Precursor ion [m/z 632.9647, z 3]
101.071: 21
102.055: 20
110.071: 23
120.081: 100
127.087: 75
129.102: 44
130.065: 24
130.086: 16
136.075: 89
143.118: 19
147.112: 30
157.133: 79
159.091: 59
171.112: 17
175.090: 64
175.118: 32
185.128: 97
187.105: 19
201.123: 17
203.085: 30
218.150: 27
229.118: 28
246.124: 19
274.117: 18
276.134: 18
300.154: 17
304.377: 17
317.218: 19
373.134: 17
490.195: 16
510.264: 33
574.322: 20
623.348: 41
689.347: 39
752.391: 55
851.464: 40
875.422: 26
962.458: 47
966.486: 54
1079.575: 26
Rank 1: AMESAFQAVSWDDAAVAK [almost certain]
Chemical formula: C83H125N21O28S; Cleavages seen: 9 of 17; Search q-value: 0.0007; From protein: ATPTG10-like domain-containing protein (PCOR1329_LOCUS69107, A0ABN9WNQ5); Protein positions: 37-54; Observed mass: 1895.872 Da
Annotated peaks: imm. Q (101.071); imm. E (102.055); imm. F (120.081); y1-H2O (129.102); y1-NH3 (130.086); y1 (147.112); imm. W (159.091); a2 (175.090); y2-NH3 (201.123); b2 (203.085); y2 (218.150); y3 (317.218); internal DDAA (373.134); b5 (490.195); y6 (574.322); y7 (689.347); y8 (875.422); y9 (962.458)
Probable second peptide in the scan: LALDVEIATYR, 2+, precursor 632.35. Ions: y1 (175.118); b2 (185.128); y4 (510.264); y5 (623.348); y6 (752.391); y7 (851.464); y8 (966.486); y9 (1079.575)

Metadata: The sample is from Prorocentrum donghaiense. Digest: trypsin. Data were collected with HCD fragmentation on Q Exactive HF.